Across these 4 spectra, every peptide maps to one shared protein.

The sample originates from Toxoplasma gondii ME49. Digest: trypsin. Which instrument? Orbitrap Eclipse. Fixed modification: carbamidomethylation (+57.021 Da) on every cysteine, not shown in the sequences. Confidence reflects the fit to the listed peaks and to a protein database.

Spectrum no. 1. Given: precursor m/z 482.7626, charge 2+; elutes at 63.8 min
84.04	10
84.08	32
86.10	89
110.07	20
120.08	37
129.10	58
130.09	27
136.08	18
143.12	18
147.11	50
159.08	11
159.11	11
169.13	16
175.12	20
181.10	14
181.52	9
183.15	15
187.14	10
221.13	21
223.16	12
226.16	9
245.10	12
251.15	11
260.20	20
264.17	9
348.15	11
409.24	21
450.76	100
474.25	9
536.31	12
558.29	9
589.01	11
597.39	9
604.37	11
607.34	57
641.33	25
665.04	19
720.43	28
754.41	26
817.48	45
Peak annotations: {"147.11": "y1", "260.20": "y2", "536.31": "y4", "607.34": "y5", "720.43": "y6", "817.48": "y7", "409.24": "y7^2", "245.10": "b2", "129.10": "y1-H2O", "130.09": "y1-NH3", "181.10": "b2-CH4SO", "641.33": "b6-CH4SO", "754.41": "b7-CH4SO", "450.76": "parent-CH4SO^2", "474.25": "parent-NH3^2", "348.15": "AEF internal", "84.04": "immonium E-H2O", "84.08": "immonium K-NH3", "86.10": "immonium L/I", "120.08": "immonium F"}
Proposed peptides:
#1 M(+15.99)PLAEFLK 99%

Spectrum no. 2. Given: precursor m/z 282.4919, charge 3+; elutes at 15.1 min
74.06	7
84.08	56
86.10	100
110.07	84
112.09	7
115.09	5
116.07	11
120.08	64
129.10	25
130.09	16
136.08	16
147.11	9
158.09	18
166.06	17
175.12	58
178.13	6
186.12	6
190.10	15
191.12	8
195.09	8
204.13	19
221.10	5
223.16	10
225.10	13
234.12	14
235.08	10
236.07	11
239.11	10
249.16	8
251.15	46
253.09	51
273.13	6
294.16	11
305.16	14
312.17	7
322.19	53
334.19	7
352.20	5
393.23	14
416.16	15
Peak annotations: {"175.12": "y1", "322.19": "y2", "393.23": "y3", "251.15": "b2", "352.20": "b3", "158.09": "y1-NH3", "305.16": "y2-NH3", "334.19": "b3-H2O", "223.16": "a2", "221.10": "HT-H2O internal", "239.11": "HT internal", "74.06": "immonium T", "86.10": "immonium L/I", "110.07": "immonium H", "112.09": "immonium R-NH3", "120.08": "immonium F"}
Proposed peptides:
#1 LHTTAFR 99%

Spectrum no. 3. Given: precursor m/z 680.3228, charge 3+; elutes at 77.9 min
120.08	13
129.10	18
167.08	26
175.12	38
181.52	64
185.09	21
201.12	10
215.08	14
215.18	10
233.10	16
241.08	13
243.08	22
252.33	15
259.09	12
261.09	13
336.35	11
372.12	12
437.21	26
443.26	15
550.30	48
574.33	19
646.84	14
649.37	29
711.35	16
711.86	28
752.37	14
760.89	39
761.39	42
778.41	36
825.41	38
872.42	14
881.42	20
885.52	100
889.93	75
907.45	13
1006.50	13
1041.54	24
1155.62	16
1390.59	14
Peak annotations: {"175.12": "y1", "437.21": "y3", "550.30": "y4", "649.37": "y5", "778.41": "y6", "907.45": "y7", "711.35": "y11^2", "760.89": "y12^2", "825.41": "y13^2", "889.93": "y14^2", "261.09": "b2", "1390.59": "b11", "761.39": "y6-NH3", "752.37": "y12-NH3^2", "881.42": "y14-NH3^2", "243.08": "b2-H2O", "372.12": "b3-H2O", "233.10": "a2", "241.08": "EE-H2O internal", "259.09": "EE internal", "120.08": "immonium F"}
Proposed peptides:
#1 EMEEVERQTEEVIFDR 90%

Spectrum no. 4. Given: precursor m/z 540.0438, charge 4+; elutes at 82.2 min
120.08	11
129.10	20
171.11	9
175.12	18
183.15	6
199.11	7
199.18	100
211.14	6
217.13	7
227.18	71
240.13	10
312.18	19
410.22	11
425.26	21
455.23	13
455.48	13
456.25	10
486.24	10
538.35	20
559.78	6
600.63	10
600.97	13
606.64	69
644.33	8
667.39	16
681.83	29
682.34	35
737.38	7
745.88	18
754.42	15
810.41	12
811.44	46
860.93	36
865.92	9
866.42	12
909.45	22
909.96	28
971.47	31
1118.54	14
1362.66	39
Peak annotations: {"175.12": "y1", "312.18": "y2", "425.26": "y3", "538.35": "y4", "754.42": "y6", "811.44": "y7", "971.47": "y8", "486.24": "y8^2", "1118.54": "y9", "559.78": "y9^2", "1362.66": "y11", "681.83": "y11^2", "860.93": "y14^2", "909.45": "y15^2", "606.64": "y15^3", "455.23": "y15^4", "644.33": "y16^3", "227.18": "b2", "745.88": "b13^2", "810.41": "b14^2", "737.38": "b13-NH3^2", "199.18": "a2", "171.11": "PT-CO internal", "183.15": "LP-CO internal", "199.11": "PT internal", "211.14": "LP internal", "456.25": "PTEK internal", "120.08": "immonium F", "455.48": "y15^4+i", "682.34": "y11^2+i", "909.96": "y15^2+i"}
Proposed peptides:
#1 IILPTEKPFFCGSELLHR 99%

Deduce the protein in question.
Peptidase M16 family potein, putative (TGME49_236210, A0A125YS93).

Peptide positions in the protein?
EMEEVERQTEEVIFDR (193-208), LHTTAFR (209-215), IILPTEKPFFCGSELLHR (283-300), MPLAEFLK (453-460).

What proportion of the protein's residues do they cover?
The protein has 509 residues and they cover 49 of them (10%).